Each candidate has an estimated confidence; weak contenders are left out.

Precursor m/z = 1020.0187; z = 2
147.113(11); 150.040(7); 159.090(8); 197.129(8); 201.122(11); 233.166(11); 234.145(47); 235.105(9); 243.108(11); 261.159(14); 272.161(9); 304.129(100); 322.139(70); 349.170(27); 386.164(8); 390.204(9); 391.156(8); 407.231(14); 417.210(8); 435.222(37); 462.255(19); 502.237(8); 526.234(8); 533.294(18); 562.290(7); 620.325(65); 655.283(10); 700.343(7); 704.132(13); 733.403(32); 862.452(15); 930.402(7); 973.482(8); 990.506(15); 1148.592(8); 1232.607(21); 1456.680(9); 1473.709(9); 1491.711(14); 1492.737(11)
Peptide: SSFLLSTANQQEISALDSK, probability 0.99
Modifications: none; Elemental formula: C87H143N23O33; Calculated monoisotopic mass: 2038.0219 Da; Precursor mass error: +0.5 ppm; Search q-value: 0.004; Precursor neutral mass: 2038.023 Da; Peptide ends: one end was not made by the enzyme; Order taken from the database: S1-F3, S6-A8, N9-Q10
Annotated peaks:
147.113 → y1
234.145 → y2
349.170 → y3
462.255 → y4
533.294 → y5
620.325 → y6
733.403 → y7
862.452 → y8
990.506 → y9
1232.607 → y11
1491.711 → y14
322.139 → b3
435.222 → b4
973.482 → y9-NH3
1473.709 → y14-H2O
304.129 → b3-H2O
417.210 → b4-H2O
407.231 → a4
201.122 → internal LS
233.166 → internal FL-CO
243.108 → internal NQ
261.159 → internal FL
272.161 → internal ISA
386.164 → internal QQE

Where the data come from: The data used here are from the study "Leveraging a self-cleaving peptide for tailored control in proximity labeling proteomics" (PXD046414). The origin of the sample is Homo sapiens. The sample: material: cells; extract: streptavidin pull-down of biotinylated proteins. Digestion enzyme: trypsin. What were the spectra measured on? Q Exactive HF. Multiply charged fragments may be listed at their singly charged m/z, since the data were charge-deconvoluted.